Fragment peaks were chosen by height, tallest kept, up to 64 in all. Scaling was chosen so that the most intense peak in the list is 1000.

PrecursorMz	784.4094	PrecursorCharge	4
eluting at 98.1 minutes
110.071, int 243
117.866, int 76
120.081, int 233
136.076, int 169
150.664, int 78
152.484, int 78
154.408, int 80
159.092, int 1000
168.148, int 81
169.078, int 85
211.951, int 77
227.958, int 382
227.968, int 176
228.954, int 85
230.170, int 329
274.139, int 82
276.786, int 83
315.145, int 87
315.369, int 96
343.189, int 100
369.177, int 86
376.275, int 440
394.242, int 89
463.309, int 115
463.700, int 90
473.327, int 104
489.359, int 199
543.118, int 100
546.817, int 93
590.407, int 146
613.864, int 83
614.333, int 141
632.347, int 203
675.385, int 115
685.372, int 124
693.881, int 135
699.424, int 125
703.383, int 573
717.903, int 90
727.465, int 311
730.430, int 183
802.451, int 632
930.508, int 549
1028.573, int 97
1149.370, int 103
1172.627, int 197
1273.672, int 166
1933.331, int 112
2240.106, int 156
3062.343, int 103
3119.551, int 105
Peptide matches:
1. [TMT6plex]-ESVSAVQWMDATTLLTGSWDHTLK[TMT6plex] [0.99]
Modifications: a TMT 6/10/11-plex tag on the N-terminus and a TMT 6/10/11-plex tag on K24
Chemical formula: C134[13C]8H222N32[15N]2O43S
Precursor mass error: -2.4 ppm
Matched intensity: 61%
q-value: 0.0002
Stretches of unproven order: E1-S4, W8-L14, G17-S18, W19-D20
Fragment ions: 159.09 W immonium | 802.45 b(6)+ | 703.38 b(5)+ | 930.51 b(7)+ | 376.28 y(1)+ | 230.17 tag ion | 727.47 y(4)+ | 110.07 H immonium | 632.35 b(4)+ | 489.36 y(2)+ | 1172.63 y(8)+ | 1273.67 y(9)+ | 590.41 y(3)+ | 614.33 b(4)-H2O+ | 693.88 y(10)++ | 685.37 b(5)-H2O+ | 675.39 a(5)+ | 1028.57 y(6)+ | 315.15 internal-QW | 274.14 internal-SVS

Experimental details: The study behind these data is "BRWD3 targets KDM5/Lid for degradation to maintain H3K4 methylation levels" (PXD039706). The sample was prepared from Drosophila melanogaster. Proteins were digested with trypsin. MS/MS on Orbitrap Fusion, fragmentation by HCD.